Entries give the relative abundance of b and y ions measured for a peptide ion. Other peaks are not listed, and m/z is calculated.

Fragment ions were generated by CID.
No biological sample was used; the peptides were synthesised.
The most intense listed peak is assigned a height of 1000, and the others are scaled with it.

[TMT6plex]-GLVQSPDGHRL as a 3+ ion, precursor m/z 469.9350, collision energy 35
Mz: 213.135 | I: 40 | label: y3²⁺
Mz: 241.645 | I: 50 | label: y4²⁺
Mz: 287.192 | I: 10 | label: b1
Mz: 288.203 | I: 40 | label: y2
Mz: 299.159 | I: 20 | label: y5²⁺
Mz: 347.685 | I: 1000 | label: y6²⁺
Mz: 391.201 | I: 260 | label: y7²⁺
Mz: 400.276 | I: 230 | label: b2
Mz: 425.262 | I: 80 | label: y3
Mz: 455.230 | I: 60 | label: y8²⁺
Mz: 482.283 | I: 170 | label: y4
Mz: 499.344 | I: 530 | label: b3
Mz: 504.765 | I: 10 | label: y9²⁺
Mz: 561.307 | I: 50 | label: y10²⁺
Mz: 597.310 | I: 140 | label: y5
Mz: 627.403 | I: 440 | label: b4
Mz: 638.852 | I: 30 | label: b10²⁺
Mz: 694.363 | I: 610 | label: y6
Mz: 714.435 | I: 410 | label: b5
Mz: 781.395 | I: 210 | label: y7
Mz: 909.454 | I: 10 | label: y8
Mz: 926.514 | I: 20 | label: b7

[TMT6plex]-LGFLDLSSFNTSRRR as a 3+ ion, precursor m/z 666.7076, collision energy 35
Mz: 343.254 | I: 74 | label: b1
Mz: 547.344 | I: 74 | label: b3
Mz: 612.334 | I: 778 | label: y10²⁺
Mz: 660.428 | I: 148 | label: b4
Mz: 775.455 | I: 889 | label: b5
Mz: 799.924 | I: 37 | label: y13²⁺
Mz: 828.434 | I: 148 | label: y14²⁺
Mz: 834.451 | I: 148 | label: b13²⁺
Mz: 888.539 | I: 74 | label: b6
Mz: 912.502 | I: 1000 | label: b14²⁺

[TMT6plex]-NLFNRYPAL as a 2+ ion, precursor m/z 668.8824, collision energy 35
Mz: 300.192 | I: 200 | label: y3
Mz: 344.213 | I: 300 | label: b1
Mz: 437.758 | I: 1000 | label: b5²⁺
Mz: 457.297 | I: 320 | label: b2
Mz: 463.255 | I: 150 | label: y4
Mz: 497.279 | I: 70 | label: y8²⁺
Mz: 519.290 | I: 460 | label: b6²⁺
Mz: 567.817 | I: 170 | label: b7²⁺
Mz: 603.335 | I: 830 | label: b8²⁺
Mz: 604.366 | I: 330 | label: b3
Mz: 619.356 | I: 80 | label: y5
Mz: 718.409 | I: 150 | label: b4
Mz: 733.399 | I: 140 | label: y6
Mz: 874.510 | I: 180 | label: b5
Mz: 880.468 | I: 370 | label: y7
Mz: 993.552 | I: 290 | label: y8
Mz: 1037.573 | I: 110 | label: b6

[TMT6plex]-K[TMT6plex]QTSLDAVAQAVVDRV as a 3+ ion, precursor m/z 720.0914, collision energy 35
Mz: 274.187 | I: 100 | label: y2
Mz: 294.179 | I: 20 | label: y5²⁺
Mz: 358.247 | I: 30 | label: b2²⁺
Mz: 389.214 | I: 30 | label: y3
Mz: 408.771 | I: 60 | label: b3²⁺
Mz: 452.287 | I: 130 | label: b4²⁺
Mz: 488.283 | I: 80 | label: y4
Mz: 508.829 | I: 100 | label: b5²⁺
Mz: 566.342 | I: 1000 | label: b6²⁺
Mz: 587.351 | I: 150 | label: y5
Mz: 601.861 | I: 490 | label: b7²⁺
Mz: 628.354 | I: 20 | label: y12²⁺
Mz: 651.395 | I: 600 | label: b8²⁺
Mz: 658.388 | I: 180 | label: y6
Mz: 671.870 | I: 50 | label: y13²⁺
Mz: 686.914 | I: 550 | label: b9²⁺
Mz: 750.943 | I: 320 | label: b10²⁺
Mz: 786.447 | I: 470 | label: y7
Mz: 835.996 | I: 150 | label: b12²⁺
Mz: 857.484 | I: 360 | label: y8
Mz: 885.530 | I: 50 | label: b13²⁺
Mz: 903.566 | I: 10 | label: b4
Mz: 943.043 | I: 210 | label: b14²⁺
Mz: 956.552 | I: 110 | label: y9
Mz: 1016.650 | I: 20 | label: b5
Mz: 1027.589 | I: 280 | label: y10
Mz: 1131.677 | I: 30 | label: b6
Mz: 1142.616 | I: 70 | label: y11
Mz: 1202.714 | I: 30 | label: b7
Mz: 1255.700 | I: 20 | label: y12
Mz: 1301.783 | I: 30 | label: b8
Mz: 1342.733 | I: 20 | label: y13
Mz: 1372.820 | I: 20 | label: b9
Mz: 1443.780 | I: 10 | label: y14

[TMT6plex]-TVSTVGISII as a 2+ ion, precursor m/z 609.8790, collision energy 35
Mz: 332.218 | I: 333 | label: y3
Mz: 445.302 | I: 83 | label: y4
Mz: 502.324 | I: 167 | label: y5
Mz: 717.434 | I: 250 | label: b5
Mz: 887.540 | I: 1000 | label: b7
Mz: 888.540 | I: 416 | label: y9
Mz: 974.572 | I: 167 | label: b8

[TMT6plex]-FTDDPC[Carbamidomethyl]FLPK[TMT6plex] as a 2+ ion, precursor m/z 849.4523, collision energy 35
Mz: 376.276 | I: 110 | label: y1
Mz: 377.239 | I: 80 | label: b1
Mz: 473.328 | I: 390 | label: y2
Mz: 478.286 | I: 30 | label: b2
Mz: 586.413 | I: 80 | label: y3
Mz: 593.313 | I: 350 | label: b3
Mz: 661.337 | I: 10 | label: y9²⁺
Mz: 708.340 | I: 1000 | label: b4
Mz: 733.481 | I: 30 | label: y4
Mz: 805.393 | I: 30 | label: b5
Mz: 893.512 | I: 10 | label: y5
Mz: 965.424 | I: 30 | label: b6
Mz: 990.564 | I: 870 | label: y6
Mz: 1105.591 | I: 210 | label: y7
Mz: 1112.492 | I: 80 | label: b7
Mz: 1220.618 | I: 20 | label: y8
Mz: 1225.576 | I: 220 | label: b8
Mz: 1321.666 | I: 40 | label: y9
Mz: 1322.629 | I: 20 | label: b9

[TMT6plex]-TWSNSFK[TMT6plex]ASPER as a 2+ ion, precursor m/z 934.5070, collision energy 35
Mz: 304.162 | I: 29 | label: y2
Mz: 331.218 | I: 250 | label: b1
Mz: 401.214 | I: 221 | label: y3
Mz: 458.774 | I: 29 | label: y6²⁺
Mz: 488.246 | I: 235 | label: y4
Mz: 517.297 | I: 206 | label: b2
Mz: 532.309 | I: 44 | label: y7²⁺
Mz: 559.283 | I: 323 | label: y5
Mz: 575.825 | I: 147 | label: y8²⁺
Mz: 604.329 | I: 177 | label: b3
Mz: 655.369 | I: 177 | label: b7²⁺
Mz: 676.362 | I: 103 | label: y10²⁺
Mz: 690.887 | I: 162 | label: b8²⁺
Mz: 718.372 | I: 265 | label: b4
Mz: 734.403 | I: 632 | label: b9²⁺
Mz: 769.402 | I: 471 | label: y11²⁺
Mz: 805.404 | I: 162 | label: b5
Mz: 847.451 | I: 1000 | label: b11²⁺
Mz: 916.541 | I: 691 | label: y6
Mz: 952.473 | I: 103 | label: b6
Mz: 1063.610 | I: 191 | label: y7
Mz: 1150.642 | I: 412 | label: y8
Mz: 1264.685 | I: 235 | label: y9
Mz: 1309.730 | I: 397 | label: b7
Mz: 1351.717 | I: 529 | label: y10
Mz: 1380.768 | I: 368 | label: b8
Mz: 1467.800 | I: 353 | label: b9
Mz: 1537.796 | I: 662 | label: y11
Mz: 1693.895 | I: 809 | label: b11

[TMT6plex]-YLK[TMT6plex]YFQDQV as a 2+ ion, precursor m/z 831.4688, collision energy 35
Mz: 393.234 | I: 20 | label: b1
Mz: 506.318 | I: 20 | label: b2
Mz: 513.823 | I: 40 | label: b4²⁺
Mz: 587.357 | I: 50 | label: b5²⁺
Mz: 651.387 | I: 110 | label: b6²⁺
Mz: 708.900 | I: 1000 | label: b7²⁺
Mz: 772.929 | I: 320 | label: b8²⁺
Mz: 863.576 | I: 30 | label: b3
Mz: 1026.639 | I: 20 | label: b4
Mz: 1156.620 | I: 30 | label: y7
Mz: 1173.707 | I: 20 | label: b5
Mz: 1269.704 | I: 30 | label: y8
Mz: 1301.766 | I: 10 | label: b6
Mz: 1416.793 | I: 10 | label: b7